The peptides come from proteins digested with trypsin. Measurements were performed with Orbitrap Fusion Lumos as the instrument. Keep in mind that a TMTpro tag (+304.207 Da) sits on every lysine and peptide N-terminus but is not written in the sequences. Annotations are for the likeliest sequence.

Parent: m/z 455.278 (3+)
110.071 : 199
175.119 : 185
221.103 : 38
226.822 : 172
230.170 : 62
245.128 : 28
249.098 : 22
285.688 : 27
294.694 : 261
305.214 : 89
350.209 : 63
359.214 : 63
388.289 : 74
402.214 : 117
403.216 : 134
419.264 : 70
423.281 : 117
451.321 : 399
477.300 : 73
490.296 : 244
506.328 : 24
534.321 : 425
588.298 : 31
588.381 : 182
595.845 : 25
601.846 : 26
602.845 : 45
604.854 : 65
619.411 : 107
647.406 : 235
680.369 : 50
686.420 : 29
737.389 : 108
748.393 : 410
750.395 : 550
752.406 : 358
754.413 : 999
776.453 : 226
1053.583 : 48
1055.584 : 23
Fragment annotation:
| m/z | ion |
|---|---|
| 451.321 | y1 +K |
| 588.381 | y2 +H |
| 294.694 | y2(2+) |
| 359.214 | y3(2+) +E |
| 477.300 | b2 +TA |
| 534.321 | b3 +G |
| 647.406 | b4 +L |
| 776.453 | b5 +E |
| 350.209 | y3-H2O(2+) |
| 506.328 | a3 |
| 619.411 | a4 |
| 110.071 | imm. H |
| 305.214 | intact tag |
Leading candidate: TAGLEHK
Certainty: 99%
PTMs: only the fixed ones | Theoretical neutral mass: 1362.8116 Da | Matched intensity: 37% | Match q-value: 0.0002 | Residues whose order the peaks leave open: T1-A2